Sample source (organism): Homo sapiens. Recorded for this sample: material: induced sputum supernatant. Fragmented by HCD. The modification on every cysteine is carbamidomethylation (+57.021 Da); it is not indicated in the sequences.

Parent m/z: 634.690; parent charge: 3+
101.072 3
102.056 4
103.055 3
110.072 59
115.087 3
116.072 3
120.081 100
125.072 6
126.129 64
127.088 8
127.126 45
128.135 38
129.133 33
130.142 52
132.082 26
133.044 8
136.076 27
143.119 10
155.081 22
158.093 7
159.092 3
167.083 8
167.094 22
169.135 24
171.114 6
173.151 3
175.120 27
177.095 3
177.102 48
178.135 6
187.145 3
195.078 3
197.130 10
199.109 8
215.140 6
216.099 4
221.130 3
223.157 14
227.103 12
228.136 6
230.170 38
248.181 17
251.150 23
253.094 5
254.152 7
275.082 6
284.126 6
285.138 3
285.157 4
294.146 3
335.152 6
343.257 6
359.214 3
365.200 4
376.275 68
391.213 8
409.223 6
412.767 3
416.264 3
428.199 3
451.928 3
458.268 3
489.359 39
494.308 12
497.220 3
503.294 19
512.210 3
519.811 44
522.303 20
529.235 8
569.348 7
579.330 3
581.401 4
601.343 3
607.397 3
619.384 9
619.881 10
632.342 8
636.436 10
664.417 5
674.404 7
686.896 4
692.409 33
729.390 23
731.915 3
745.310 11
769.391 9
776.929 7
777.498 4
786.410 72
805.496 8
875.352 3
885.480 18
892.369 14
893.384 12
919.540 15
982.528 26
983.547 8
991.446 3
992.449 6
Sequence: HLGTLIGLNPVGPESQIR selected as M+1 [90%]
PTMs: none; Molecular formula: C84H141N25O25; Share of listed intensity explained: 31%; Organism: Homo sapiens; Observed mass: 1901.048 Da (M+1 peak)
Ions assigned:
101.072	imm(Q)
102.056	imm(E)
110.072	imm(H)
158.093	y(1)-NH3
175.120	y(1)
223.157	a(2)
251.150	b(2)
254.152	internal PVG
284.126	internal GPE
285.157	internal GLN
365.200	y(6)^2
391.213	b(4)-H2O
409.223	b(4)
416.264	y(3)
494.308	a(5)
503.294	y(4)
522.303	b(5)
632.342	y(5)
664.417	a(7)
674.404	b(7)-H2O
692.409	b(7)
729.390	y(6)
769.391	y(7)-NH3
777.498	a(8)
786.410	y(7)
805.496	b(8)
885.480	y(8)
919.540	b(9)
982.528	y(9)